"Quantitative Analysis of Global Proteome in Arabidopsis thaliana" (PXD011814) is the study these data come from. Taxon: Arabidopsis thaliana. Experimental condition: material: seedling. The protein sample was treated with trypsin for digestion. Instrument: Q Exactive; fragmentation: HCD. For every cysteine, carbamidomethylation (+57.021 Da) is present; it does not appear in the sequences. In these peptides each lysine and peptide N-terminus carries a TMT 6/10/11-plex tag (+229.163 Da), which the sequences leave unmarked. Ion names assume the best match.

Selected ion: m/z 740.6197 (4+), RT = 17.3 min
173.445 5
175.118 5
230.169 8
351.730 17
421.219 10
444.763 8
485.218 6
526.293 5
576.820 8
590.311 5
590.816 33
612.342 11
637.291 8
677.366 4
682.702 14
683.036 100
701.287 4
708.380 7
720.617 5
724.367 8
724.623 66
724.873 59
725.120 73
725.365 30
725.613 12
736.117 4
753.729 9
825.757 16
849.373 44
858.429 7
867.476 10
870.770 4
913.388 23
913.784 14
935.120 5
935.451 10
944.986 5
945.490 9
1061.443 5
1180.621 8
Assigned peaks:
| m/z | ion |
|---|---|
| 175.12 | y1 +R |
| 485.22 | y3 +YM(ox) |
| 701.29 | y5 +TD |
| 351.73 | b2(2+) +KD |
| 444.76 | b4(2+) +GE |
| 526.29 | b5(2+) +Y |
| 1180.62 | b6 +E |
| 590.82 | b6(2+) |
| 612.34 | b10(3+) |
| 683.04 | b12(3+) +PD |
| 753.73 | b14(3+) +PD |
| 825.76 | b16(3+) +TD |
| 421.22 | y3-CH4SO |
| 637.29 | y5-CH4SO |
| 849.37 | y7-CH4SO |
| 724.62 | precursor-CH4SO(4+) |
| 736.12 | precursor-H2O(4+) |
| 867.48 | internal PAEKPD |
| 230.17 | intact tag |
| 724.87 | precursor-CH4SO(4+) isotope |
| 725.12 | precursor-CH4SO(4+) 2nd isotope |
| 725.37 | precursor-CH4SO(4+) 3rd isotope |
Top candidate: KDGEYEPAEKPDPDTDYM(ox)R [99%]
Modified residues: oxidation on M18
Monoisotopic mass: 2958.4526 Da
Error: -1.0 ppm
Intensity explained: 78%
Neutral mass: 2958.450 Da